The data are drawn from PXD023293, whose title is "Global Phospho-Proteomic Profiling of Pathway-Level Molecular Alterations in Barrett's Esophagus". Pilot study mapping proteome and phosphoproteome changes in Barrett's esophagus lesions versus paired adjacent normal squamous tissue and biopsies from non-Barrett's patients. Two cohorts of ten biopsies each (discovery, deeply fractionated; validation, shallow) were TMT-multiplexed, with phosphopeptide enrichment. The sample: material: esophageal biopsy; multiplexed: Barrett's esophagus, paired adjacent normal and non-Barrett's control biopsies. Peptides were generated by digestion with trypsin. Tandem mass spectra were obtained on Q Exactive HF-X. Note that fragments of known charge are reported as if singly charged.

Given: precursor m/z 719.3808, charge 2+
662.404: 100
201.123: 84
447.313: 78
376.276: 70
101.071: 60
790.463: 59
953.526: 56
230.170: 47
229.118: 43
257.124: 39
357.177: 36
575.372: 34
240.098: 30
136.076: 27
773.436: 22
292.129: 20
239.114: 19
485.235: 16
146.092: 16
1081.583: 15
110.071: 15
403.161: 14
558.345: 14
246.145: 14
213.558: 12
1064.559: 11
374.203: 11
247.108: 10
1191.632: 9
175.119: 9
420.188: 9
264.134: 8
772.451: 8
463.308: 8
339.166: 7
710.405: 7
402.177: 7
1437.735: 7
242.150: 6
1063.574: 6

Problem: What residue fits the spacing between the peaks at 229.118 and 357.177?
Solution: Delta = 128.059; match: glutamine (Q) (residue mass 128.059).

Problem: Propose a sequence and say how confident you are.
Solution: DLQQYQSQAK(+229.16) (0.99)

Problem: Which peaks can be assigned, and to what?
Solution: 376.276 y1, 447.313 y2, 575.372 y3, 662.404 y4, 790.463 y5, 953.526 y6, 1081.583 y7, 229.118 b2, 357.177 b3, 485.235 b4, 558.345 y3-NH3, 772.451 y5-H2O, 773.436 y5-NH3, 1063.574 y7-H2O, 1064.559 y7-NH3, 1191.632 y8-H2O, 339.166 b3-H2O, 201.123 a2, 242.150 int LQ, 257.124 int QQ, 264.134 int QY-CO, 292.129 int QY, 420.188 int QQY, 101.071 immonium Q, 136.076 immonium Y, 230.170 tag ion

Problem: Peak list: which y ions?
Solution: y1, y2, y3, y4, y5, y6 and y7.

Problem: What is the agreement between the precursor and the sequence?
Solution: The m/z should be 719.3804 in theory, so the error is +0.6 ppm.

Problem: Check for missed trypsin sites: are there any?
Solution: It has none.

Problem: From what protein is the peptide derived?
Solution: Vesicle-trafficking protein SEC22b (SEC22B, O75396), residues 29 to 38.